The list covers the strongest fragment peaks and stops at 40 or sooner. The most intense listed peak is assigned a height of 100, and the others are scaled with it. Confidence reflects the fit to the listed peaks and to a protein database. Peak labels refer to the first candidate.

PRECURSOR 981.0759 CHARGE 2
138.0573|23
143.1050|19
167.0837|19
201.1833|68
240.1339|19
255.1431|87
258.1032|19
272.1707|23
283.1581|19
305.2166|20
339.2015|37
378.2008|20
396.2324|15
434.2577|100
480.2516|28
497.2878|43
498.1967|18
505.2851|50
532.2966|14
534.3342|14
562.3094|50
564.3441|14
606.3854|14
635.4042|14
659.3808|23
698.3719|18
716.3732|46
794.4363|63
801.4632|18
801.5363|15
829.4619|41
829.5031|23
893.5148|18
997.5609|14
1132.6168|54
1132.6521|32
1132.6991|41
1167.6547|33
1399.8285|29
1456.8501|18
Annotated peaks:
272.17 → y2
497.29 → y4
794.44 → y7
893.51 → y8
1132.65 → y11
1399.83 → y14
1456.85 → y15
434.26 → b1
505.29 → b2
562.31 → b3
829.46 → b6
997.56 → b8
1167.65 → b10
255.14 → y2-NH3
480.25 → y4-NH3
698.37 → b5-H2O
240.13 → internal PAA
339.20 → internal LPQ
Likeliest peptide: (itraq8)-EAGPGLPAAVPSLPQPR (99%)
Modified residues: an iTRAQ 8-plex tag on the N-terminus
Theoretical neutral mass: 1960.1049 Da
Precursor mass error: +16.5 ppm
Share of listed intensity explained: 57%
Bond coverage: 9 of 16
From protein: Spectrin, beta, non-erythrocytic 4 (Sptbn4, A0A0G2K677)
Residues: 2378-2394
Protein's organism: Rattus norvegicus
Order not shown by the fragments: P4-L6, P7-A8, P11-L13, P14-Q15, P16-R17

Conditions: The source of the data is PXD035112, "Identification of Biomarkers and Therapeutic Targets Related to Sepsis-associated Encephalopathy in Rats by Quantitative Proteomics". Source species: Rattus norvegicus. Experimental condition: strain: Sprague-Dawley; material: whole brain tissue; time: 24 h after surgery; mixed groups: cecal ligation and puncture sepsis and sham surgery. The peptides result from digestion with trypsin. The mass spectrometer was TripleTOF 5600.